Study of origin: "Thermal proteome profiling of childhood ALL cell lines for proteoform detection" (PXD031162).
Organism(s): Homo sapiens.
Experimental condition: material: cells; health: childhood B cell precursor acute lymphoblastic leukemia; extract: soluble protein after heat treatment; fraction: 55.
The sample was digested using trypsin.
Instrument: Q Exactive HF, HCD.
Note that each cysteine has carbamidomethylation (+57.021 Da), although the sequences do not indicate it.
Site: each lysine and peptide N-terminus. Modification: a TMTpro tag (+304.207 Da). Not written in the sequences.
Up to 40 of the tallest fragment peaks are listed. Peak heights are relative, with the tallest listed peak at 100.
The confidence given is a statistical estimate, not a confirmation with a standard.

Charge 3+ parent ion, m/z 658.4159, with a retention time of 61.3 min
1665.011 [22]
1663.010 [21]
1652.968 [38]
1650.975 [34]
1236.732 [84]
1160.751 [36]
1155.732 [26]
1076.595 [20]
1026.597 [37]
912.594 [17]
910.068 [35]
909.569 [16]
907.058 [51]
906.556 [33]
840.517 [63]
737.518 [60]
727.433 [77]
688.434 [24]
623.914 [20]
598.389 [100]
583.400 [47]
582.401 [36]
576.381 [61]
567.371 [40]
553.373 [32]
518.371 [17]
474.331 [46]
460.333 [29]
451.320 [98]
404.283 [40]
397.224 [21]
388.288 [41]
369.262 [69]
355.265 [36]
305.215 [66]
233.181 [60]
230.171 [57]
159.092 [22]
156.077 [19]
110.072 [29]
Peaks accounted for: 451.320 [y1 +K] | 598.389 [y2 +F] | 727.433 [y3 +E] | 840.517 [y4 +L] | 1026.597 [y5 +W] | 1236.732 [y7 +PL] | 737.518 [b1 +K] | 369.262 [b1^2+] | 474.331 [b3^2+ +PL] | 567.371 [b4^2+ +W] | 623.914 [b5^2+ +L] | 688.434 [b6^2+ +E] | 397.224 [internal PLW] | 159.092 [imm W] | 305.215 [intact tag]
Top candidate: KPLWLEFK
Certainty: probable, 90%
Not ruled out: none found
PTMs: only the fixed ones | Formula: C78[13C]21H156N14[15N]6O20 | Calculated monoisotopic mass: 1972.2331 Da | Mass error: -3.7 ppm | Bonds covered: 6 of 7 | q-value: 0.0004 | Protein: Phosphatidylinositol 4,5-bisphosphate 3-kinase catalytic subunit gamma isoform (PIK3CG, P48736)